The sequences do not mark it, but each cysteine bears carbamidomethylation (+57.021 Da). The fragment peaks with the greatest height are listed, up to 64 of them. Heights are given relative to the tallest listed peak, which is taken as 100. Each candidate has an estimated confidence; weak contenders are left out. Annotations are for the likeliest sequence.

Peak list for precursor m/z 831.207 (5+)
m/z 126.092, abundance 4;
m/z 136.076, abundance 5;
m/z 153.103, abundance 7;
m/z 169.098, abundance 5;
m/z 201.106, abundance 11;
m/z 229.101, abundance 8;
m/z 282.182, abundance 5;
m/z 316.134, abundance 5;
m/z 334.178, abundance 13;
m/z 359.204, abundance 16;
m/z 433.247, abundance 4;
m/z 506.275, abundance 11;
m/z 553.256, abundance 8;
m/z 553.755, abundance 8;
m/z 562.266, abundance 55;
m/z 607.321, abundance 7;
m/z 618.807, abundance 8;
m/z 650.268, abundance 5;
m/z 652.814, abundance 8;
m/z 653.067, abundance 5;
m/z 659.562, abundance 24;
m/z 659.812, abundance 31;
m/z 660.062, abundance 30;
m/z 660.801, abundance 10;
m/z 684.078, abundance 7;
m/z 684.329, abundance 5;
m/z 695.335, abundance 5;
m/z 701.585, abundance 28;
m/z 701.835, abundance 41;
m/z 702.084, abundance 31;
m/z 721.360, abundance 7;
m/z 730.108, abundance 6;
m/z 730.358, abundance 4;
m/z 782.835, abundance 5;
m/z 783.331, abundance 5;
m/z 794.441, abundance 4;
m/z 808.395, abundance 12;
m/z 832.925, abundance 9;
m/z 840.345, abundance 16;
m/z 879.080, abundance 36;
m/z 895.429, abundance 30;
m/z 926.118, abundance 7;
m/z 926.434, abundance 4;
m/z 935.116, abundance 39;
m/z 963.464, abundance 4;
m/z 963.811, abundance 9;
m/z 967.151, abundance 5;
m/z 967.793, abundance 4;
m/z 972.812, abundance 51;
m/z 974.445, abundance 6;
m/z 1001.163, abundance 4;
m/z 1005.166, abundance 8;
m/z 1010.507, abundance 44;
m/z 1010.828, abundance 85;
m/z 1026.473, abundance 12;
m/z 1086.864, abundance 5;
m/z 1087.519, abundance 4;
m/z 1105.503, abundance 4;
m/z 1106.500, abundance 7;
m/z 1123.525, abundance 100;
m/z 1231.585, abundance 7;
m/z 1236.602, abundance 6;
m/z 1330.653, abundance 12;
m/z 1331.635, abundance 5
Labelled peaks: int. PA 169.10, int. PM-CO 201.11, int. PM 229.10, int. PAL 282.18, int. PMS 316.13, y3 359.20, y4 506.28, y10-H2O++ 553.26, y10-NH3++ 553.76, y10++ 562.27, y5 607.32, y11++ 618.81, b6 650.27, b11++ 660.80, y6 721.36, b13++ 782.84, b13++ 13C 783.33, y7 808.40, b14++ 840.35, b22+++ 879.08, y8 895.43, b24+++ 935.12, b25+++ 972.81, b26+++ 1010.51, y9 1026.47, y10-H2O 1105.50, y10-NH3 1106.50, y10 1123.53, y11 1236.60
Match: HGWGPDRRENDEDDVHQRPLPQPALLPMSSNTFPSR, very likely, 90%
Mods: none
Theoretical neutral mass: 4150.9780 Da
Bond coverage: 15 of 35
Protein match: Lymphocyte cytosolic protein 2 (LCP2, Q13094)
Organism: Homo sapiens
Precursor neutral mass: 4150.999 Da
Order not fixed by the main ion series: H1-D6, R7-D11, E12-D13, V15-Q22, P23-A24, P34-R36

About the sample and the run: The analysed material came from Homo sapiens. The sample: extract: whole proteome; method: triplex SILAC (light/medium/heavy), basic reversed-phase fractionation, Q Exactive; silac mix: light DMSO, medium lenalidomide 1 uM, heavy lenalidomide 10 uM; fraction: 14. Proteins were subjected to digestion with trypsin. The method of fragmentation was HCD.